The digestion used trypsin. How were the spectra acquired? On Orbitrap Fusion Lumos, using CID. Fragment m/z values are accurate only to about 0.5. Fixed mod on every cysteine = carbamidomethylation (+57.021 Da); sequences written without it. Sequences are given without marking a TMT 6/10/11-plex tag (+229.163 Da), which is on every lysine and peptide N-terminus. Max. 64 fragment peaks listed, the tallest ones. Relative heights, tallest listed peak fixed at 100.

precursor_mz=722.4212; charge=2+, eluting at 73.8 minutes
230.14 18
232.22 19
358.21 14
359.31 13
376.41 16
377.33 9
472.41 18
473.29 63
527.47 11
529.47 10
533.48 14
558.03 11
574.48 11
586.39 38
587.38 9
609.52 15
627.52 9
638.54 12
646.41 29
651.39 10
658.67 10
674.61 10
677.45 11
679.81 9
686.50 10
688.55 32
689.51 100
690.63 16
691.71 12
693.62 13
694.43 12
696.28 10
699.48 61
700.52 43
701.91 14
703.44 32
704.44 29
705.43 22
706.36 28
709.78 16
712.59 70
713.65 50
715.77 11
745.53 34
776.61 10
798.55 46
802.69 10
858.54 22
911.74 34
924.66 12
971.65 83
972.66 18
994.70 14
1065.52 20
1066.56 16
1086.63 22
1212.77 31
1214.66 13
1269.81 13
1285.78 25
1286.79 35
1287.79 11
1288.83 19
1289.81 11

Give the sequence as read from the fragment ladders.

Since the precursor at m/z 722.4212 has charge 2+, its neutral mass is 1442.828 Da.

Reading from the C-terminal end, the y series starts at water plus a proton (19.018):
y2 232.22: +213.20 = perhaps G + R, or N + V (order unknown)
y ion 646.41: +414.19 = perhaps G + K(+229.16) (order unknown)
y ion 745.53: +99.12 = V
y ion 858.54: +113.01 = L/I
y ion 971.65: +113.11 = L/I
y ion 1086.63: +114.98 = D
Final y -> MH+: 357.21 = Q with the terminal +229.16

Stepping through the b ions from the N-terminus, beginning from a proton (1.007):
b1 358.21: +357.20 = Q with the terminal +229.16
b2 473.29: +115.08 = D
b3 586.39: +113.10 = L/I
b4 699.48: +113.09 = L/I
b5 798.55: +99.07 = V
b6 911.74: +113.19 = L/I
b ion 1212.77: +301.03 = perhaps D + W (order unknown)
b ion 1269.81: +57.04 = G
The whole peptide (MH+ - H2O) lies 156.01 above the last b ion, matching R

What the steps support is QDLLVL<gap 301.03>GR; they leave the rest open. L is written for L/I.

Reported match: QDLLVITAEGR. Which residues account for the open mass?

Gap 301.03 -> TAE (301.127)
Total: 1442.830 Da calculated, 1442.828 Da from the precursor.

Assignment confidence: 0.99
Marked peaks: 232.22 -> y2 | 646.41 -> y6 | 745.53 -> y7 | 858.54 -> y8 | 971.65 -> y9 | 1086.63 -> y10 | 358.21 -> b1 | 473.29 -> b2 | 586.39 -> b3 | 699.48 -> b4 | 798.55 -> b5 | 911.74 -> b6 | 1212.77 -> b9 | 1269.81 -> b10 | 994.70 -> b7-H2O | 587.38 -> b3 isotope | 972.66 -> y9 isotope